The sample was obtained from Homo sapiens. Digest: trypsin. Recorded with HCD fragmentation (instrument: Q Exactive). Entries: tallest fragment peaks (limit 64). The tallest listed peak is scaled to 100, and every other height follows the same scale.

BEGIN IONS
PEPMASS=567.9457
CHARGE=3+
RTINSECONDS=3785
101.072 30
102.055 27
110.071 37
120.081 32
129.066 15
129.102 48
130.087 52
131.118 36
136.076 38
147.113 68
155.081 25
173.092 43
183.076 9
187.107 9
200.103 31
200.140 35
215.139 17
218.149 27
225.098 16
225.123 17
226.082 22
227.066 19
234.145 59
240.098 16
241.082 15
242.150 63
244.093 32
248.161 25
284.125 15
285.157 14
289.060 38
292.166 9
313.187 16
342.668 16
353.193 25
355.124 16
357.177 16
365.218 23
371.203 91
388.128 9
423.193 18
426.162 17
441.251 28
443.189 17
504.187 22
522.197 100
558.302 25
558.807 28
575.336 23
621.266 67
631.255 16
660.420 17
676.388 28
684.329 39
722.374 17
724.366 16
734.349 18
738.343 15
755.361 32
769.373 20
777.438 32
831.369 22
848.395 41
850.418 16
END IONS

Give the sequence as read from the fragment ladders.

Given a precursor m/z of 567.9457 and a charge of 3+, the neutral mass equals 1700.815 Da.

y ladder, read from the C-terminal end, beginning with water plus a proton (19.018):
y1 147.113: +128.095 = K
y2 234.145: +87.032 = S
y3 371.203: +137.058 = H
y4 522.197: +150.994 = C(+47.98)
y5 621.266: +99.069 = V
y6 734.349: +113.083 = L/I
y7 848.395: +114.046 = N
Difference between MH+ and the last y ion: 853.43 = a gap that this step does not resolve

b series from the N-terminal end, starting value H+ (1.007):
b2 242.150: +241.143 = a gap (could be L/I + Q, in either order)
b3 313.187: +71.037 = A
b(n) 684.329: +371.142 = a gap that this step does not resolve
b(n) 755.361: +71.032 = A

Given the precursor mass, the b ion at 755.361 and the y ion at 848.395 break bonds that are 99.07 apart: V

These steps get as far as (241.143 Da)A(371.142 Da)AVNLVC(+47.98)HSK, leaving the gaps open. Each L may be isoleucine.

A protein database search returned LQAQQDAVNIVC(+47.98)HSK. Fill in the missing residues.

- LQ: calculated 241.143, observed 241.143
- QQD: calculated 371.144, observed 371.142
Peptide mass: 1700.815 Da (calculated).

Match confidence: good
Fragment ions: {"Imm-Q": 101.072, "Imm-H": 110.071, "y1-H2O+": 129.102, "y1-NH3+": 130.087, "y1+": 147.113, "int(QA)": 200.103, "int(HS)": 225.098, "b2-NH3+": 225.123, "y2+": 234.145, "b2+": 242.150, "int(QD)": 244.093, "int(AVN)": 285.157, "int(C(+47.98)H)": 289.060, "b3+": 313.187, "y3-H2O+": 353.193, "y3+": 371.203, "int(VC(+47.98)H)": 388.128, "int(AQQD)": 443.189, "y4-H2O+": 504.187, "y4+": 522.197, "y5+": 621.266, "b6+": 684.329, "y6+": 734.349, "b7-NH3+": 738.343, "b7+": 755.361, "y7-NH3+": 831.369, "y7+": 848.395}